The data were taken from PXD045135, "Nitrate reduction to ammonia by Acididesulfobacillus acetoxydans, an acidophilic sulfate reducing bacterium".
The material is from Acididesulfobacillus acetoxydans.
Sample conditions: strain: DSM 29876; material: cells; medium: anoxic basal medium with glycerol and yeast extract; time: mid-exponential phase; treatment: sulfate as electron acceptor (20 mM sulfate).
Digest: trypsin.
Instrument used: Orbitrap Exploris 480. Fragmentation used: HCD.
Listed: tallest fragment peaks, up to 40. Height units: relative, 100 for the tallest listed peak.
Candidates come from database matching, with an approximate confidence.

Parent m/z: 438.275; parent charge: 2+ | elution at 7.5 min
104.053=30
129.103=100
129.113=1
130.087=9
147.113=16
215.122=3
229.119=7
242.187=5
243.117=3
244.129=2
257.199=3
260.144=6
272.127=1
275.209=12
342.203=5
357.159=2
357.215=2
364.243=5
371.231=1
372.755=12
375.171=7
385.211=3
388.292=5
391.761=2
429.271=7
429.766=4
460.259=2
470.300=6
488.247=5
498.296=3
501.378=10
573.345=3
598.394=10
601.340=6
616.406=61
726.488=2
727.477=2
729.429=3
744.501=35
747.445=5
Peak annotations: 147.113: y1 | 275.209: y2 | 388.292: y3 | 501.378: y4 | 616.406: y5 | 744.501: y6 | 372.755: y6(2+) | 260.144: b2 | 375.171: b3 | 601.340: b5 | 729.429: b6 | 129.103: y1-18 | 130.087: y1-17 | 257.199: y2-18 | 598.394: y5-18 | 726.488: y6-18 | 727.477: y6-17 | 364.243: y6-17(2+) | 243.117: b2-17 | 357.159: b3-18 | 573.345: a5 | 429.271: prec-18(2+) | 429.766: prec-17(2+) | 229.119: internal-DL | 242.187: internal-LK | 244.129: internal-KD | 342.203: internal-DLL | 357.215: internal-KDL | 470.300: internal-KDLL | 104.053: imm. M
Candidates, best first: {"MKDLLKK": 0.99}
PTMs: none; Molecular formula: C39H74N10O10S; Monoisotopic mass: 874.5310 Da; Explained intensity: 93%; Bond coverage: 6 of 6; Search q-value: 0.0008; Source protein: Polyhydroxyalkanoate synthesis regulator (DEACI_0844, A0A8S0WEJ7); Location: 1-7; Protein's organism: Acididesulfobacillus acetoxydans